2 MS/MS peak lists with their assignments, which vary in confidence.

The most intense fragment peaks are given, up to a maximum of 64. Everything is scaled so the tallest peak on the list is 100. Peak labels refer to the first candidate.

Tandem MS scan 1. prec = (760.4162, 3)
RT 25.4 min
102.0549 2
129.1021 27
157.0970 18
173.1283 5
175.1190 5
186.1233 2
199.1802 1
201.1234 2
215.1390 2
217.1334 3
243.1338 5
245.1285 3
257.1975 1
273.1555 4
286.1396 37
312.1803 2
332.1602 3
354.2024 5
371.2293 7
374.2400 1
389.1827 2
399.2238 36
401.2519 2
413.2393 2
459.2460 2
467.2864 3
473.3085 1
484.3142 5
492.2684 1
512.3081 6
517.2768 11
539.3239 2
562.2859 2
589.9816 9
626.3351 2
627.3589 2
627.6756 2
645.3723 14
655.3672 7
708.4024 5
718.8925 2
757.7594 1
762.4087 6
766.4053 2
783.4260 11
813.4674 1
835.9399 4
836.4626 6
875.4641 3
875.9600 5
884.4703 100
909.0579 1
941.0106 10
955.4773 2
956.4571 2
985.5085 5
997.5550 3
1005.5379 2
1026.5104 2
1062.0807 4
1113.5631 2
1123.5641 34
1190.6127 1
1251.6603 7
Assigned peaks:
ion	m/z
y16^2	884.47
b3	286.14
b4	399.22
y10	1123.56
a2	129.10
b2	157.10
internal-PFSGKK	645.37
y6	783.43
internal-PFSGK	517.28
y17^2	941.01
a4	371.23
y11	1251.66
y5	655.37
y14^2	762.41
b5	512.31
y16-NH3^2	875.96
a5	484.31
y1	175.12
internal-EL	243.13
y15^2	835.94
y19^2	1062.08
internal-SGK	273.16
y18^2	997.56
internal-PF-CO	217.13
internal-PFS	332.16
y16-H2O^2	875.46
internal-PF	245.13
y8	955.48
y10^2	562.29
y13^2	718.89
y3	459.25
internal-GK	186.12
immonium E	102.05
internal-EL-CO	215.14
y11^2	626.34
y2	312.18
internal-SGKK	401.25
internal-PFSG	389.18
y9	1026.51
y6-NH3	766.41
internal-KK	257.20
Call: GVELIPFSGKKPAGDQPVFHR
Reliability: tentative
Other contenders: GVELLPFSGKKPAGDQPVFHR (tentative)
Observed mass: 2278.227 Da
Likely interfering peptide: TVENADGNFVVLNK (2+, m/z 760.39): b2 201.12, y3 374.24, y4 473.31, y9 1005.54, y11 1190.61

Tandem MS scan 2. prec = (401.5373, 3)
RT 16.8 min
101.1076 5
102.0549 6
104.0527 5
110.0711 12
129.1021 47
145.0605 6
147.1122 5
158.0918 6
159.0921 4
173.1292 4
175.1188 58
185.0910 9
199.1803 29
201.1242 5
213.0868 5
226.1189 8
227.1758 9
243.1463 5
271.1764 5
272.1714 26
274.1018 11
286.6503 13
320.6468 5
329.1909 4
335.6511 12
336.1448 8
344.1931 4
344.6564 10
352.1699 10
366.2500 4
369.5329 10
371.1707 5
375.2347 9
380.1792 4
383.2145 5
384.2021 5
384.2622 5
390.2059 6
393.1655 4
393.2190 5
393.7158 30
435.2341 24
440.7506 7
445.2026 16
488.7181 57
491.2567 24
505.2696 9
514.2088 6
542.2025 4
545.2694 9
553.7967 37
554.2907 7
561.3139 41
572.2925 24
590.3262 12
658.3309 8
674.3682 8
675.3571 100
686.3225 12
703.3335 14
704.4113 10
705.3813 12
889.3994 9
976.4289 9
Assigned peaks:
ion	m/z
y1	175.12
y8^2	488.72
a2	199.18
y2	272.17
y4	572.29
y3	435.23
y7^2	445.20
y5	703.33
y4^2	286.65
immonium H	110.07
internal-SGE	274.10
y5^2	352.17
b2	227.18
y8	976.43
y7	889.40
immonium E	102.05
y1-NH3	158.09
immonium M	104.05
Call: IISGEMHYPR
Reliability: confident
Modified residues: none; Molecular formula: C53H83N15O15S; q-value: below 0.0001; Protein: Beta-galactosidase (Amuc_1686, B2UM60); Position in protein: 50-59; Organism: Akkermansia muciniphila; Observed mass: 1201.590 Da

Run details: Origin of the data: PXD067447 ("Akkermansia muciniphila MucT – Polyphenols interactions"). The origin of the sample is Akkermansia muciniphila ATCC BAA-835. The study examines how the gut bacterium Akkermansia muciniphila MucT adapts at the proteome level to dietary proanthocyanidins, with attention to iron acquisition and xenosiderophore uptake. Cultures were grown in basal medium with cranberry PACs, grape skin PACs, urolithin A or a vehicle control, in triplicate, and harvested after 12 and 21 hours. Recorded for this sample: strain: MucT (ATCC BAA-835); material: cells; medium: basal medium; treatment: vehicle control; time: 21 h. The digesting enzyme was trypsin. These are HCD spectra acquired on Orbitrap Exploris 480.